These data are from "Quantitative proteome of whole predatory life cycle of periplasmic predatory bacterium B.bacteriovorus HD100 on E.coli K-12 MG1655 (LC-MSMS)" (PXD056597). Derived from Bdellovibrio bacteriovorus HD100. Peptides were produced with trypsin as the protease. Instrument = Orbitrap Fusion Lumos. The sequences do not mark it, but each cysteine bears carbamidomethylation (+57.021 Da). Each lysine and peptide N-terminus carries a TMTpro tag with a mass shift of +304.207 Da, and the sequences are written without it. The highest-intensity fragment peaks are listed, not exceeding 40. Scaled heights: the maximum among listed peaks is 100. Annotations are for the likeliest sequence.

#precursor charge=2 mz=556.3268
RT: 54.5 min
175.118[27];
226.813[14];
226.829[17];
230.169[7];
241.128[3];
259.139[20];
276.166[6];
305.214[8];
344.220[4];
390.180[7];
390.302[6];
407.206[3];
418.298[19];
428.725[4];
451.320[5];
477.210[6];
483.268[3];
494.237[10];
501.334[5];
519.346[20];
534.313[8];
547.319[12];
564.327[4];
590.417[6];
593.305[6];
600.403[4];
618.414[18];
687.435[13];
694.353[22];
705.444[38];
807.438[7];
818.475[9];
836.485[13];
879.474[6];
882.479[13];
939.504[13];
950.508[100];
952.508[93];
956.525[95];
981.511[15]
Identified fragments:
y1 +R: 175.118
y2 +T: 276.166
y3 +M: 407.206
y4 +S: 494.237
y5 +V: 593.305
y6 +T: 694.353
b1 +L: 418.298
b2 +T: 519.346
b3 +V: 618.414
b4 +S: 705.444
b5 +M: 836.485
y2-NH3: 259.139
y3-NH3: 390.180
y4-NH3: 477.210
b2-H2O: 501.334
b3-H2O: 600.403
b4-H2O: 687.435
b5-H2O: 818.475
a1: 390.302
a3: 590.417
precursor-H2O²⁺: 547.319
tag ion: 305.214
Shortlist:
1. LTVSMTR | 0.99
Precursor error: -0.1 ppm
Share of listed intensity explained: 41%
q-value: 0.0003
Protein match: NADH-quinone oxidoreductase subunit C/D (nuoC, Q6MIR5)
Organism: Bdellovibrio bacteriovorus